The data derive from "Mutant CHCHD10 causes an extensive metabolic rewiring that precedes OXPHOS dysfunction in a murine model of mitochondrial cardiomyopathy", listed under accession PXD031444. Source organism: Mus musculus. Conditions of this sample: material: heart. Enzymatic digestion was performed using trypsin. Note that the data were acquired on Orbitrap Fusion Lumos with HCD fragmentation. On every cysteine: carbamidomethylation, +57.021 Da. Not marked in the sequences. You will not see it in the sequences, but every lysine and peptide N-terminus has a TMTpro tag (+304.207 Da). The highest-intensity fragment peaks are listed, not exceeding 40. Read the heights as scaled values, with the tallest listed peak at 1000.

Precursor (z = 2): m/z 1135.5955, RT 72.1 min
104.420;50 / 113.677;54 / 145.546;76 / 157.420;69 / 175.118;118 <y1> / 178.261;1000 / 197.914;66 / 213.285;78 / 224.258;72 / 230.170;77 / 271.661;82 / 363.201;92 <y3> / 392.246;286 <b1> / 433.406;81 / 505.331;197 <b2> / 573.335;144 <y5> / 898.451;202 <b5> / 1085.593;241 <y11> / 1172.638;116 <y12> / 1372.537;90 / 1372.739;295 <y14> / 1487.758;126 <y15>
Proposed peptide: SIYDDISSPGLGSTPLTSR
ID confidence: 99%
Elemental formula: C92[13C]7H161N23[15N]2O35
Monoisotopic mass: 2269.1762 Da
Precursor error: +0.1 ppm
Cleavages seen: 9 of 18
From protein: Nucleoporin NUP35 (Nup35, Q8R4R6)
Protein's organism: Mus musculus
Residues whose order the peaks leave open: Y3-D4, I6-S7, P9-T14, P15-L16, T17-S18